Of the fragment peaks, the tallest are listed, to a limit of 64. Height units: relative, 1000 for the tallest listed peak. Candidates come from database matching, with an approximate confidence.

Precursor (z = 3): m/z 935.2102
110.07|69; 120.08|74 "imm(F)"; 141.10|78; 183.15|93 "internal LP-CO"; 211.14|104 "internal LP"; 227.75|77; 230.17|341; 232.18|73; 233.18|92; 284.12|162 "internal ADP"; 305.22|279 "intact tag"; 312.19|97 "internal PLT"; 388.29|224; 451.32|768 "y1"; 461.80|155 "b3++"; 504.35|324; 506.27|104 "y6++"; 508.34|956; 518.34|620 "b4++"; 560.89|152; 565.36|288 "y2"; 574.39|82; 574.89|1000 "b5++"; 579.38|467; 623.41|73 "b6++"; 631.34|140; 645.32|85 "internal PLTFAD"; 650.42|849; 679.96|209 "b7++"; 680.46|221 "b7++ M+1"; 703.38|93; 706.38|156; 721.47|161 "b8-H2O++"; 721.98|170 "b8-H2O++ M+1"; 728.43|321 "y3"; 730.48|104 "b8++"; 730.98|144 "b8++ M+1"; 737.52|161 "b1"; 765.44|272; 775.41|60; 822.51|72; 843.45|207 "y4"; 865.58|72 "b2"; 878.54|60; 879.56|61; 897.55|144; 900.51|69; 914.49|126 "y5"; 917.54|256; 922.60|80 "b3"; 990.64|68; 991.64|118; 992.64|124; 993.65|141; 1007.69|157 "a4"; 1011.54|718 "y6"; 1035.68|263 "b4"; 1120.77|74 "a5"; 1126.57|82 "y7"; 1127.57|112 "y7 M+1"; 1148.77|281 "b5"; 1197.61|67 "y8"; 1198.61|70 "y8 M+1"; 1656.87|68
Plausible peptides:
1. [TMTpro]-K[TMTpro]QGLLPLTFADPADYNK[TMTpro]: 0.99
Elemental formula: C111[13C]21H210N24[15N]6O35
Calculated mass: 2802.6102 Da
Error: -0.5 ppm
Intensity explained: 58%
Backbone bonds with an ion: 16 of 16
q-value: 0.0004
Protein: Aconitate hydratase, mitochondrial (ACO2, Q99798)
Species: Homo sapiens
Neutral mass: 2802.609 Da

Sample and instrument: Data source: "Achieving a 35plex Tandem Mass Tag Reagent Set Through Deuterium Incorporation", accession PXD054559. Organism of origin: Homo sapiens. Sample conditions: material: cells. Proteins were proteolysed with trypsin. Method used for fragmentation: HCD.